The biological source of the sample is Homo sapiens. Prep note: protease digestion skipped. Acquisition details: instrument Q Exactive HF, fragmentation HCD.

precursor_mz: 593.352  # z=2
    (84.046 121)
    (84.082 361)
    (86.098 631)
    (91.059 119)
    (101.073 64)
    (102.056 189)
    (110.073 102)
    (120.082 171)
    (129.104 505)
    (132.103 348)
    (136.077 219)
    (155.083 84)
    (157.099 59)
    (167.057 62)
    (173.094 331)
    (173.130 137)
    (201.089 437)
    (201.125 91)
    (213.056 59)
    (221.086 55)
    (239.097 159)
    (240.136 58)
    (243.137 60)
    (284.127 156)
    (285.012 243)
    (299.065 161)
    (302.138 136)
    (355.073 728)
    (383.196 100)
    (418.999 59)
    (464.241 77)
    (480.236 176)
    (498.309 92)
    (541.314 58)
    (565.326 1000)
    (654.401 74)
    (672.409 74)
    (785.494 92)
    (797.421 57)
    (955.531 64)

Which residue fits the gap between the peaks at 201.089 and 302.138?
Observed difference: 101.049. Matching residue: threonine (T). Residue mass: 101.048.

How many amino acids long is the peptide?
Residues: 11.

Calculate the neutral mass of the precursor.
A neutral mass of 1184.689 Da follows from (m/z − 1.00728) × 2.

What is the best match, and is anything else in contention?
AETVLKQQGVL (0.99)

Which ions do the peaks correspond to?
84.046 -> immonium E-H2O | 84.082 -> immonium K-NH3 | 86.098 -> immonium L/I | 101.073 -> immonium Q | 102.056 -> immonium E | 132.103 -> y1 | 173.094 -> a2 | 201.089 -> b2 | 284.127 -> b3-H2O | 302.138 -> b3 | 383.196 -> b4-H2O | 498.309 -> internal LKQQ | 672.409 -> y6 | 785.494 -> y7 | 955.531 -> b9

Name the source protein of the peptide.
Methionine--tRNA ligase, cytoplasmic (MARS1, P56192), residues 186 to 196.